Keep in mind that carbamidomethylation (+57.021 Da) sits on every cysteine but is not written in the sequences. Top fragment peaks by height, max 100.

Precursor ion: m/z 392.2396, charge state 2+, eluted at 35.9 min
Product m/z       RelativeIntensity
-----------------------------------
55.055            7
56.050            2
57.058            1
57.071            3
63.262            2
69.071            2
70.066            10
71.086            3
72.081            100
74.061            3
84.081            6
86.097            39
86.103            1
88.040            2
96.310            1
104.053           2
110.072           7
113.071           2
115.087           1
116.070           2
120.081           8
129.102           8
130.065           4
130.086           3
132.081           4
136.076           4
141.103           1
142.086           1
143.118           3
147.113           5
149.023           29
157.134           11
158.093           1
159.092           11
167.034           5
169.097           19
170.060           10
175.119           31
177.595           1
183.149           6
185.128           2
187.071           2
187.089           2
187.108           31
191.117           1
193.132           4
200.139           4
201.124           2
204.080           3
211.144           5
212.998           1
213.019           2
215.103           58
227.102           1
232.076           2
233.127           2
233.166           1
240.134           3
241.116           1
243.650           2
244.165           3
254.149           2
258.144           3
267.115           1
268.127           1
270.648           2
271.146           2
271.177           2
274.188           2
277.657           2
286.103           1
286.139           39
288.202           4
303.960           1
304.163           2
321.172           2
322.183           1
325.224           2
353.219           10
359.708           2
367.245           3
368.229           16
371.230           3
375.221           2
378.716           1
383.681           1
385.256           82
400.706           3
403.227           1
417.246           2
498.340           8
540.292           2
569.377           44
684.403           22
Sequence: VDAIPIR (near certain, 99%)
Molecular formula: C35H62N10O10
Bonds covered: 6 of 6
Protein match: Nebulin (Neb, A0A571BF58)
Location: 3741-3747
Taxon: Mus musculus
Matched peaks: 70.066 (Imm-P) | 72.081 (Imm-V) | 86.097 (Imm-L/I) | 88.040 (Imm-D) | 157.134 (AI-28 internal) | 158.093 (y1-17) | 175.119 (y1) | 183.149 (IP-28 internal) | 185.128 (AI internal) | 187.071 (DA internal) | 187.108 (a2) | 211.144 (IP internal) | 215.103 (b2) | 258.144 (a3) | 268.127 (b3-18) | 271.177 (y2-17) | 286.139 (b3) | 288.202 (y2) | 367.245 (y3-18) | 368.229 (y3-17) | 385.256 (y3) | 498.340 (y4) | 569.377 (y5) | 684.403 (y6)

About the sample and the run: The specimen is from Mus musculus. Enzyme used for proteolysis: trypsin. How were the spectra acquired? On Q Exactive HF, using HCD.